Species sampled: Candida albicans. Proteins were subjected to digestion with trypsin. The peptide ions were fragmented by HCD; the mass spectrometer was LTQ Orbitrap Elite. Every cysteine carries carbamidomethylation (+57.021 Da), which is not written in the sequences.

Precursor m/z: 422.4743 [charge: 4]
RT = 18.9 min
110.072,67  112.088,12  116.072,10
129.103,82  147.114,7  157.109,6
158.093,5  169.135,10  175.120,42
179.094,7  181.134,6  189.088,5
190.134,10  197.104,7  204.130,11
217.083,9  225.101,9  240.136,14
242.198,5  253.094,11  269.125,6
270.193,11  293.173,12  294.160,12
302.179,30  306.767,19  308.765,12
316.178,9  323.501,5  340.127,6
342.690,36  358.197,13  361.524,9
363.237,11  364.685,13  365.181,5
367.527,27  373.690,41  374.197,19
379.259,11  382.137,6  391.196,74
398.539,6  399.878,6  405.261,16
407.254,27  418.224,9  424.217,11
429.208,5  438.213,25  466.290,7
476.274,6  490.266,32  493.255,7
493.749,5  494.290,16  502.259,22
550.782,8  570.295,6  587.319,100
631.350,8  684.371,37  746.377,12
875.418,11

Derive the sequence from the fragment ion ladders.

Precursor m/z = 422.4743, charge = 4+, neutral mass = 1685.868 Da.

The y ions, taken from the C-terminus, build up from water plus a proton (19.018):
y1 175.120: +156.102 = R
y3 391.196: +216.076 = possibly D + T, or E + S
y4 490.266: +99.070 = V
y5 587.319: +97.053 = P
y6 684.371: +97.052 = P
Mass difference, last y ion to MH+: 1002.50 = an open gap

b series | from N-terminus | start H+ (1.007):
b2 270.193: +269.186 = possibly L/I + R
b3 407.254: +137.061 = H
b4 494.290: +87.036 = S
b5 631.350: +137.060 = H
b6 746.377: +115.027 = D
b7 875.418: +129.041 = E

Between the cleavages of b 875.418 and y 684.371, by the precursor mass: 128.09 = K

What the steps support is [269.186]HSHDEKPPV[216.076]R; they leave the rest open.

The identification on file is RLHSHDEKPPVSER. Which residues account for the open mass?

269.186: RL, 269.185 by calculation
216.076: SE, 216.075 by calculation
Peptide mass: 1685.860 Da (calculated).

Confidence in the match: 0.99
Ion assignments:
110.072 → imm. H
112.088 → imm. R-NH3
157.109 → y1-H2O
158.093 → y1-NH3
175.120 → y1
189.088 → SE-CO internal
197.104 → HS-CO internal
204.130 → b3^2
217.083 → SE internal
225.101 → HS internal
242.198 → a2
253.094 → HD internal
270.193 → b2
294.160 → y5^2
316.178 → b5^2
340.127 → SHD internal
342.690 → y6^2
364.685 → b6-H2O^2
365.181 → b6-NH3^2
367.527 → b9^3
373.690 → b6^2
379.259 → a3
382.137 → HDE internal
391.196 → y3
398.539 → y10^3
399.878 → b10^3
407.254 → b3
429.208 → b7-H2O^2
438.213 → b7^2
466.290 → a4
476.274 → b4-H2O
490.266 → y4
493.255 → b8-H2O^2
493.749 → b8-NH3^2
494.290 → b4
502.259 → b8^2
550.782 → b9^2
570.295 → y5-NH3
587.319 → y5
631.350 → b5
684.371 → y6
746.377 → b6
875.418 → b7